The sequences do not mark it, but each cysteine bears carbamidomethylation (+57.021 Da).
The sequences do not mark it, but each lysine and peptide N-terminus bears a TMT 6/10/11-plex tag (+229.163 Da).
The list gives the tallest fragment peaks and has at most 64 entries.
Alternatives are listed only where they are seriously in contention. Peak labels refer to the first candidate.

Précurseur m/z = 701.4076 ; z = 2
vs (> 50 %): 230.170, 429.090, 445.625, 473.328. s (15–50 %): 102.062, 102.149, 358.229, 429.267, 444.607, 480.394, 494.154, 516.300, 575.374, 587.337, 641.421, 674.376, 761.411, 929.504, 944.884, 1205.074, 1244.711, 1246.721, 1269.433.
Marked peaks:
y2	473.328
intact tag	230.170
b7	761.411
b4	516.300
b6	674.376
b5	587.337
b9	929.504
y4	641.421
b2	358.229
Peptide matches:
1. GASAASSPAPK (confidence 0.98)
Modified residues: only the fixed ones
Monoisotopic mass: 1400.8029 Da
Share of listed intensity explained: 48%
Cleavages seen: 6 of 10
Source protein: H1.10 linker histone (H1f10, D3ZIX4)
Location: 128-138
Taxon: Rattus norvegicus

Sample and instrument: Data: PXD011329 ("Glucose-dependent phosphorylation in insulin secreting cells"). The sample was obtained from Rattus norvegicus. Experimental condition: strain: INS-1E; material: cell lysate; medium: Krebs-Ringer bicarbonate HEPES buffer; multiplexed conditions: high glucose 16.7 mM and low glucose 2.5 mM at 5, 30 and 60 min. Digest: trypsin. The instrument in this experiment was LTQ Orbitrap Elite.